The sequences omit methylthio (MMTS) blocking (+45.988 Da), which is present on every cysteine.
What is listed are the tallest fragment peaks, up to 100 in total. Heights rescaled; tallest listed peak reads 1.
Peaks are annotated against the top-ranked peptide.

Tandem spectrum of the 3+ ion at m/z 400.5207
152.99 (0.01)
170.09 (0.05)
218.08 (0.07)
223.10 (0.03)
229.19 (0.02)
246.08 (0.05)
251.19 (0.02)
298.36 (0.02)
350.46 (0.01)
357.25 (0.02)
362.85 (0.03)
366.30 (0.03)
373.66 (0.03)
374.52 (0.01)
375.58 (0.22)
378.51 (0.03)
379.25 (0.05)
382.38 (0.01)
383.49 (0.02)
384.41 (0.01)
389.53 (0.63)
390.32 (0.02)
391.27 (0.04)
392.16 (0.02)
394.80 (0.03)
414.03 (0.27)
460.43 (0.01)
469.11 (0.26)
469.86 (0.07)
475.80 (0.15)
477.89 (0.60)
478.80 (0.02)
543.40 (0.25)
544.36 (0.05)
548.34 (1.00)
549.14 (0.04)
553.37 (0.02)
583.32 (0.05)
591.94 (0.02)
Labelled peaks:
y8^2+	477.89
y9^2+	543.40
b2	246.08
a2	218.08
y7^2+ or b7^2+	414.03
y8-H2O^2+ or y8-NH3^2+	469.11
Peptide call: NMQAHEDNIK
How sure: very high
Modified residues: none
Formula: C48H78N16O18S
Intensity explained: 35%
Cleavages seen: 2 of 9
Protein match: ATP synthase subunit b (BEMITA_LOCUS9379, A0A9P0F666)

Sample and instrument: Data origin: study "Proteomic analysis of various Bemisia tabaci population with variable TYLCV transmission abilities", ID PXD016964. Sample origin: Bemisia tabaci. Experimental condition: material: whole adult insects; medium: cotton seedlings. The protease used was trypsin. The peptides were measured on LTQ Orbitrap Velos. Expect fragment mass errors of up to 0.5 m/z.